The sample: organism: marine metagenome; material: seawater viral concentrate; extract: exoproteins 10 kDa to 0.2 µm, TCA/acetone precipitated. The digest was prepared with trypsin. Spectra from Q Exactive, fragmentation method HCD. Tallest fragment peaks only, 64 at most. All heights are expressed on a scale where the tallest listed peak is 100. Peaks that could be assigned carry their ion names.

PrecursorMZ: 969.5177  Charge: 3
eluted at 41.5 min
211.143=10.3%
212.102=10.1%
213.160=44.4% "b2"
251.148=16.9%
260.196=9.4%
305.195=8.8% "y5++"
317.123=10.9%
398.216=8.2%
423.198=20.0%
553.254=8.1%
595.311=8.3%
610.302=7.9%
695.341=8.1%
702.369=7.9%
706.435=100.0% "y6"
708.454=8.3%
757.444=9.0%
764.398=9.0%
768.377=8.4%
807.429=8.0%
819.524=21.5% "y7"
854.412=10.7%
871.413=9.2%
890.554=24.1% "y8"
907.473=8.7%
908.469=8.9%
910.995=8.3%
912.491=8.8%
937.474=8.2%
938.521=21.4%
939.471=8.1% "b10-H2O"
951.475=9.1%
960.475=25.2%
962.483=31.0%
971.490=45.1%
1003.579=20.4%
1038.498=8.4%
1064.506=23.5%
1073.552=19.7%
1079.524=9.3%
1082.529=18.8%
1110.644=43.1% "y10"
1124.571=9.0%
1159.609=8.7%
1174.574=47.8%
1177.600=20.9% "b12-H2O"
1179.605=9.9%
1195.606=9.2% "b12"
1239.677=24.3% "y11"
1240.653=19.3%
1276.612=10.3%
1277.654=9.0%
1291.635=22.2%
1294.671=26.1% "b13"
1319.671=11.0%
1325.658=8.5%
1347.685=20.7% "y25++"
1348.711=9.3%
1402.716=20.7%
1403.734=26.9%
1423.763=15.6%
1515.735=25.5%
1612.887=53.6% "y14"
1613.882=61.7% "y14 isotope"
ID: IVLDSGDGVTHTVPIYEGYALPHAILR
Estimated confidence: probable
Theoretical neutral mass: 2905.5338 Da
Mass error: -0.9 ppm
Explained intensity: 39%
Backbone bonds with an ion: 9 of 26
Peptide ends: one end was not made by the enzyme